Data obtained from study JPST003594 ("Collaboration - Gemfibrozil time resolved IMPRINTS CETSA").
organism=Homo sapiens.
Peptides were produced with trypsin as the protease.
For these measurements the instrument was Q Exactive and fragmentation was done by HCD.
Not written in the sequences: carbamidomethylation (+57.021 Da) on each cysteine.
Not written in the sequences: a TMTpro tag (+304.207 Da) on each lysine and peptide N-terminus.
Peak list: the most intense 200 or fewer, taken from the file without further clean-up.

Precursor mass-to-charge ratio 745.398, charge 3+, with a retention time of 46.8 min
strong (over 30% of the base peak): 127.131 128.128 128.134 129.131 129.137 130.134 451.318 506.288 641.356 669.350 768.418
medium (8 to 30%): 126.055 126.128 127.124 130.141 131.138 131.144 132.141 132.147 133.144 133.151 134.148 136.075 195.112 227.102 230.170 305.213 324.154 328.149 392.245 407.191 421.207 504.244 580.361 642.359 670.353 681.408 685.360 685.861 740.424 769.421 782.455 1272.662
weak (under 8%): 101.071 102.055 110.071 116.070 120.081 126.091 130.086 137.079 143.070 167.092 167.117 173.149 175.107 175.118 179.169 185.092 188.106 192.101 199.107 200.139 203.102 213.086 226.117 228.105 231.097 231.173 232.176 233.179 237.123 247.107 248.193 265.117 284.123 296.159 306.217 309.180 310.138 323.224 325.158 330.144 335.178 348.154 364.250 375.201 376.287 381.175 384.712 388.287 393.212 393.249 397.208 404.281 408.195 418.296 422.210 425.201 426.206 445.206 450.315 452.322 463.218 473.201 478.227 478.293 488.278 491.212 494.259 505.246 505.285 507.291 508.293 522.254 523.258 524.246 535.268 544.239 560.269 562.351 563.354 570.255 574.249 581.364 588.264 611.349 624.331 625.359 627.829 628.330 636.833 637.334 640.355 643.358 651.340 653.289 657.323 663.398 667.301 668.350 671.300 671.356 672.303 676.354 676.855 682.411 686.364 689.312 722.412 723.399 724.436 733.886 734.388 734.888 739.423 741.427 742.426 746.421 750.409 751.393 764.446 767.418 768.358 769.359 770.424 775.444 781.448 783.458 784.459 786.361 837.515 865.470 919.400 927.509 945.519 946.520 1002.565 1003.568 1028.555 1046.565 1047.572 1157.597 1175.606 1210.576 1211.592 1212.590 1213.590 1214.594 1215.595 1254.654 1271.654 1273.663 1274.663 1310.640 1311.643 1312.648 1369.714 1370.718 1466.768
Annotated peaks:
  451.32 y1 +K
  580.36 y2 +E
  681.41 y3 +T
  782.46 y4 +T
  945.52 y5 +Y
  1046.57 y6 +T
  1175.61 y7 +E
  1272.66 y8 +P
  636.83 y8^2
  1369.71 y9 +P
  685.36 y9^2
  1466.77 y10 +P
  733.89 y10^2
  392.25 b1 +S
  506.29 b2 +N
  669.35 b3 +Y
  768.42 b4 +V
  865.47 b5 +P
  562.35 y2-H2O
  663.40 y3-H2O
  764.45 y4-H2O
  927.51 y5-H2O
  1028.56 y6-H2O
  1157.60 y7-H2O
  1254.65 y8-H2O
  627.83 y8-H2O^2
  676.35 y9-H2O^2
  488.28 b2-H2O
  651.34 b3-H2O
  750.41 b4-H2O
  751.39 b4-NH3
  1271.65 b9-H2O
  364.25 a1
  478.29 a2
  641.36 a3
  740.42 a4
  167.12 int(PP-CO)
  175.11 int(TT-CO)
  185.09 int(TT-H2O)
  195.11 int(PP)
  199.11 int(PE-CO)
  203.10 int(TT)
  213.09 int(ET-H2O)
  227.10 int(PE)
  231.10 int(ET)
  237.12 int(TY-CO)
  247.11 int(TY-H2O)
  265.12 int(TY)
  310.14 int(PET-H2O)
  324.15 int(PPE)
  328.15 int(PET)
  421.21 int(PPPE)
  425.20 int(PPET)
  491.21 int(PETY)
  522.25 int(PPPET)
  588.26 int(PPETY)
  689.31 int(PPETYT)
  102.06 imm(E)
  136.08 imm(Y)
  305.21 whole tag
  126.13 reporter ion
  127.12 reporter ion
  127.13 reporter ion
  128.13 reporter ion
  128.13 reporter ion
  129.13 reporter ion
  129.14 reporter ion
  130.13 reporter ion
  130.14 reporter ion
  131.14 reporter ion
  131.14 reporter ion
  132.14 reporter ion
  132.15 reporter ion
  133.14 reporter ion
  133.15 reporter ion
  134.15 reporter ion
  137.08 imm(Y) isotope
  228.11 int(PE) isotope
  306.22 whole tag isotope
  325.16 int(PPE) isotope
  393.25 b1 isotope
  422.21 int(PPPE) isotope
  426.21 int(PPET) isotope
  452.32 y1 isotope
  507.29 b2 isotope
  508.29 b2 2nd isotope
  523.26 int(PPPET) isotope
  563.35 y2-H2O isotope
  581.36 y2 isotope
  628.33 y8-H2O^2 isotope
  637.33 y8^2 isotope
  642.36 a3 isotope
  643.36 a3 2nd isotope
  670.35 b3 isotope
  671.36 b3 2nd isotope
  676.86 y9-H2O^2 isotope
  682.41 y3 isotope
  685.86 y9^2 isotope
  686.36 y9^2 2nd isotope
  734.39 y10^2 isotope
  734.89 y10^2 2nd isotope
  741.43 a4 isotope
  742.43 a4 2nd isotope
  769.42 b4 isotope
  770.42 b4 2nd isotope
  783.46 y4 isotope
  784.46 y4 2nd isotope
  946.52 y5 isotope
  1047.57 y6 isotope
  1273.66 y8 isotope
  1274.66 y8 2nd isotope
  1370.72 y9 isotope
ID: SNYVPPPETYTTEK
Match probability: 0.99
Modified residues: only the fixed ones; Intensity explained: 86%; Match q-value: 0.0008; Taxon: Homo sapiens